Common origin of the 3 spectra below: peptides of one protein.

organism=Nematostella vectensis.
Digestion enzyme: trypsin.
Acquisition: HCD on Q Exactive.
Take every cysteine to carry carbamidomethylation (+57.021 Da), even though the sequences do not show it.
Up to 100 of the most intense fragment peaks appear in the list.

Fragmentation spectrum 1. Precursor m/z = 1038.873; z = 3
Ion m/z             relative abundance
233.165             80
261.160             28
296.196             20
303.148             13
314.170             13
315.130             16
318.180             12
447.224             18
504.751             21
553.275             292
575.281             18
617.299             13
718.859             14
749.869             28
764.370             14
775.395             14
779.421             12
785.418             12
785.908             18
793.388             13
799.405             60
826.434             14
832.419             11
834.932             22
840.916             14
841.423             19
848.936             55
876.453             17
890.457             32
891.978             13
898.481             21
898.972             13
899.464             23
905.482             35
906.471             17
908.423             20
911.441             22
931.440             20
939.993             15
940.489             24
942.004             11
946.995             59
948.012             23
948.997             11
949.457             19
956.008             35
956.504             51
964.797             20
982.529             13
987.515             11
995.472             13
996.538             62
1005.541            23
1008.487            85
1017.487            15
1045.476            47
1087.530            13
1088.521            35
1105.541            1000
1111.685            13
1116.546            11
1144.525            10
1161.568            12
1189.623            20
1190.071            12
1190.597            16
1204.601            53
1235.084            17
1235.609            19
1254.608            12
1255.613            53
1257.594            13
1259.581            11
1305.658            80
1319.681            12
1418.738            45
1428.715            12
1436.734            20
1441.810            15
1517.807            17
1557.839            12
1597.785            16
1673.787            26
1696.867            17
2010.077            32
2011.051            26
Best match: FIGEQFADHPIKDVVLTVPPFFNQAER
Confidence: almost certain
Ion assignments:
233.165	a2
261.160	b2
314.170	int DVV
315.130	int GEQ
318.180	b3
447.224	b4
504.751	y8++
553.275	y9++
575.281	b5
617.299	y5
749.869	b13++
764.370	y6
793.388	b7
799.405	b14++
848.936	b15++
905.482	b16++
908.423	b8
911.441	y7
946.995	b17-H2O++
956.008	b17++
956.504	b17++ isotope
996.538	b18-H2O++
1005.541	b18++
1008.487	y8
1045.476	b9
1087.530	y9-H2O
1088.521	y9-NH3
1105.541	y9
1204.601	y10
1255.613	b11
1305.658	y11
1418.738	y12
1517.807	y13
1597.785	b14
1696.867	b15
2010.077	b18

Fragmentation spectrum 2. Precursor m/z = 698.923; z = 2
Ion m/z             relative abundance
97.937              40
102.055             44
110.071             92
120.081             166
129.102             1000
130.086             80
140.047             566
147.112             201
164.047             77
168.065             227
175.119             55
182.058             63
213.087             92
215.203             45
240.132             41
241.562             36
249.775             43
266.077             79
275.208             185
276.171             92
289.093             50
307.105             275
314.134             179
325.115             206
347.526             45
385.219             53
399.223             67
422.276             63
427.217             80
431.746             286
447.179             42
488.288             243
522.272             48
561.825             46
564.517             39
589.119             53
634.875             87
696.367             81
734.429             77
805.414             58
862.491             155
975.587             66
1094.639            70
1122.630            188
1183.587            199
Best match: LRDHLVQLFKK
Confidence: almost certain
Ion assignments:
110.071	H immonium
120.081	F immonium
129.102	y1-H2O
130.086	y1-NH3
147.112	y1
275.208	y2
385.219	b3
422.276	y3
431.746	b7++
488.288	b8++
522.272	b4
561.825	b9++
734.429	b6
862.491	b7
975.587	b8
1094.639	a9
1122.630	b9

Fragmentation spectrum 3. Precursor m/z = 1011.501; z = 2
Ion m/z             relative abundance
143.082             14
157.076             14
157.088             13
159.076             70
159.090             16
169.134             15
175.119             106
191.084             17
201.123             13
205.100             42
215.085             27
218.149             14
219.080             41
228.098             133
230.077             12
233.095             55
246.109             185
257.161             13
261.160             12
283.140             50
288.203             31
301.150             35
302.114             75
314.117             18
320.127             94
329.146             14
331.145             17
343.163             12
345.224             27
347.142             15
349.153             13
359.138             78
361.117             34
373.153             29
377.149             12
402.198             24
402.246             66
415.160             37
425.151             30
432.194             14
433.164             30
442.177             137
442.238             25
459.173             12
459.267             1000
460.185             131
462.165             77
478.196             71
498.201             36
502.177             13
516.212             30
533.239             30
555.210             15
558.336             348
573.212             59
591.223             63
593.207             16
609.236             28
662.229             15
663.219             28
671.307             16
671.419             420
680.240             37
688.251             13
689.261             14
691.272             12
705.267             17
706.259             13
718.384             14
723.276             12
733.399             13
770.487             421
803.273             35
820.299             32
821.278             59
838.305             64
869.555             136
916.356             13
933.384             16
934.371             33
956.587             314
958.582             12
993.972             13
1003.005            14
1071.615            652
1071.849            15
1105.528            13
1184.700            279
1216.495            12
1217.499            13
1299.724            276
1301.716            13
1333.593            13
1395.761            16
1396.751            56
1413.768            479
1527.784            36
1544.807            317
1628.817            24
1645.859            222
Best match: SASMTMNDIDSVVLVGGGIR
Confidence: almost certain
Ion assignments:
159.076	b2
175.119	y1
191.084	int SM-CO
205.100	int MT-CO
215.085	int MT-H2O
219.080	int SM
228.098	b3-H2O
230.077	int ND
233.095	int MT
246.109	b3
288.203	y2
320.127	int SMT
343.163	int NDI
345.224	y3
349.153	a4
359.138	b4-H2O
361.117	int MND
377.149	b4
402.246	y4
442.238	y5-NH3
459.267	y5
460.185	b5-H2O
462.165	int TMND
478.196	b5
558.336	y6
591.223	b6-H2O
609.236	b6
671.419	y7
705.267	b7-H2O
706.259	b7-NH3
723.276	b7
770.487	y8
820.299	b8-H2O
821.278	b8-NH3
838.305	b8
869.555	y9
933.384	b9-H2O
934.371	b9-NH3
956.587	y10
1071.615	y11
1184.700	y12
1299.724	y13
1395.761	y14-H2O
1396.751	y14-NH3
1413.768	y14
1527.784	y15-NH3
1544.807	y15
1628.817	y16-NH3
1645.859	y16

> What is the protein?
Hypoxia up-regulated protein 1 (NEMVEDRAFT_v1g172038, A7SM46).

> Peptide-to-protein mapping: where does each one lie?
FIGEQFADHPIKDVVLTVPPFFNQAER (153-179), LRDHLVQLFKK (277-287), SASMTMNDIDSVVLVGGGIR (365-384).

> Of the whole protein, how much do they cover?
The sequence coverage is 58 of 938 residues, equal to 6%.